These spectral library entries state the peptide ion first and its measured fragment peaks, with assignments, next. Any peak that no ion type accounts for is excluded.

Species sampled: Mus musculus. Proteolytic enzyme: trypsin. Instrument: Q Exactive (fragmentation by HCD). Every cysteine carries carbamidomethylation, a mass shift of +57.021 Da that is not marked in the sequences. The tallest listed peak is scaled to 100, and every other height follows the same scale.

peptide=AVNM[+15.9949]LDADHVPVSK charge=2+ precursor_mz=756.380
110.07 5 imm. H
129.10 19 y1-H2O
143.12 24 a2
147.11 7 y1
171.11 13 b2
216.13 8 y2-H2O
234.14 41 y2
262.08 19 int(NM[+15.9949])
285.15 20 b3
430.27 100 y4
432.19 8 b4
439.16 6 int(DADH)
671.32 7 y12++
781.42 7 y7
852.46 12 y8
919.43 9 b9-CH4SO
967.48 15 y9
983.42 9 b9
1080.57 11 y10
1082.50 9 b10
Confidence in the match: almost certain

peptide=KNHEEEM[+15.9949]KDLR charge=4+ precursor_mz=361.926
102.05 23 imm. E
110.07 34 imm. H
158.09 5 y1-NH3
175.12 28 y1
182.09 9 b3-NH3++
224.11 7 int(NH-CO)
226.12 4 b2-NH3
231.10 4 int(EE-CO)
241.08 7 int(EE-H2O)
246.61 5 b4-NH3++
252.11 12 int(NH)
257.65 5 y4-NH3++
259.09 3 int(EE)
266.17 3 y4++
271.18 5 y2-NH3
288.20 100 y2
307.68 11 y5-CH4SO++
311.13 11 b5-NH3++
339.68 4 y5++
357.67 4 p-NH3++++
357.92 3 p-NH3++++ 13C
375.66 10 b6-NH3++
381.15 4 int(NHE)
384.17 3 b6++
403.23 45 y3
510.19 4 int(NHEE)
531.32 9 y4
614.36 5 y5-CH4SO
621.26 4 b5-NH3
750.30 3 b6-NH3
Confidence in the match: almost certain

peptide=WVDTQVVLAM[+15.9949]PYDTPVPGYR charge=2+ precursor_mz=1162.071
230.11 8 int(TQ)
258.16 20 a2
286.15 17 b2
327.13 8 int(DTQ-H2O)
329.18 8 int(TQV)
345.14 10 int(DTQ)
401.18 13 b3
444.21 20 int(VDTQ)
475.23 6 y4-NH3
492.26 55 y4
630.29 18 b5
688.38 26 y6
711.34 5 b6-H2O
712.33 5 b6-NH3
729.36 20 b6
789.43 47 y7
828.43 8 b7
904.45 5 y8
1164.57 100 y10
1247.61 28 y11-CH4SO
1311.60 28 y11
1318.64 45 y12-CH4SO
1382.64 36 y12
1431.73 40 y13-CH4SO
1495.73 33 y13
1530.80 30 y14-CH4SO
1594.80 34 y14
1629.85 15 y15-CH4SO
1693.86 6 y15
Confidence in the match: almost certain

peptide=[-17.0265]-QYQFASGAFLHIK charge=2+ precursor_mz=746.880
110.07 9 imm. H
120.08 38 imm. F
129.10 15 y1-H2O
130.09 12 y1-NH3
136.07 26 imm. Y
147.11 13 y1
223.15 7 int(LH-CO)
247.11 14 a2
251.15 6 int(LH)
260.20 11 y2
275.10 18 b2
292.13 15 int(YQ)
397.25 24 y3
403.16 100 b3
550.23 17 b4
621.26 8 b5
785.46 10 y7
872.49 26 y8
943.53 24 y9
1090.61 11 y10
Confidence in the match: almost certain

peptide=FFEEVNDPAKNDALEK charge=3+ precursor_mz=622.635
129.10 46 y1-H2O
130.09 26 y1-NH3
147.11 37 y1
258.14 31 y2-H2O
267.15 100 a2
276.15 22 y2
284.12 12 int(DPA)
295.14 22 b2
327.13 9 int(NDP)
389.24 9 y3
406.16 17 int(FEE)
460.27 15 y4
493.27 24 y9++
526.26 11 int(PAKND)
550.78 7 y10++
607.80 9 y11++
657.34 11 y12++
721.86 8 y13++
722.35 9 y13++ 13C
777.38 10 y14-H2O++
777.88 13 y14-H2O++ 13C
786.38 19 y14++
817.44 10 y7
888.48 8 y8
985.53 46 y9
1100.56 12 y10
1214.60 12 y11
Confidence in the match: almost certain